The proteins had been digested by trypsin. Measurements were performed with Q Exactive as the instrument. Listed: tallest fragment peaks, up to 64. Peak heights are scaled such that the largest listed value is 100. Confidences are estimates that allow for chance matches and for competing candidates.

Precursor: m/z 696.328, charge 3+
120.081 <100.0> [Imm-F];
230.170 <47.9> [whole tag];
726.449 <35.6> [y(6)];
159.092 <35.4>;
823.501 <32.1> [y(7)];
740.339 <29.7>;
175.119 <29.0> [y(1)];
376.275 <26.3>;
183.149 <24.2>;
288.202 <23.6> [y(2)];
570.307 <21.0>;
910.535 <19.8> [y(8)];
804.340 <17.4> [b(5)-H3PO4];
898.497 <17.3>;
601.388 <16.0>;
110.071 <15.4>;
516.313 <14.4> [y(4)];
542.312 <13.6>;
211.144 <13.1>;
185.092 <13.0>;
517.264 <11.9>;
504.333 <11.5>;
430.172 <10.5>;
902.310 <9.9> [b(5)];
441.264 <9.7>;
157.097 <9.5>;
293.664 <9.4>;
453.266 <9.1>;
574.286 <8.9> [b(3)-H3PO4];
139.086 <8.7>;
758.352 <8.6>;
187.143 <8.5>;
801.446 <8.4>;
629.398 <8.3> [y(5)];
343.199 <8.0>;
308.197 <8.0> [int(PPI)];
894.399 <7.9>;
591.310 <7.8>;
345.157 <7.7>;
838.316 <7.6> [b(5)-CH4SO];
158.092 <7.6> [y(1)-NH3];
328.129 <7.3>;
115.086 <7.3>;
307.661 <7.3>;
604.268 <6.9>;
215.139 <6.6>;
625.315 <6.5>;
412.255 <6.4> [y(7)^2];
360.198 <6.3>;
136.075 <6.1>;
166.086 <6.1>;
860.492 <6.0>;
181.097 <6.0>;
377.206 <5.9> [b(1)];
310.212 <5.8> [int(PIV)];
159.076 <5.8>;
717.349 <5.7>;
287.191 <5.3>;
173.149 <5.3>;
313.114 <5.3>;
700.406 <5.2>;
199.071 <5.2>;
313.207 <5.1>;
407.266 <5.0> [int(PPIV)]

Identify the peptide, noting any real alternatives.
[TMT6plex]-M[Oxidation]S[Phospho]QDDFQSPPIVELR
Match confidence: 0.99

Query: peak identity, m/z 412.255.
The peak at m/z 412.255 comes from y(7)^2, that is, the last 7 residues (PPIVELR), charge 2+.

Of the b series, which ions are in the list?
b1 and b5.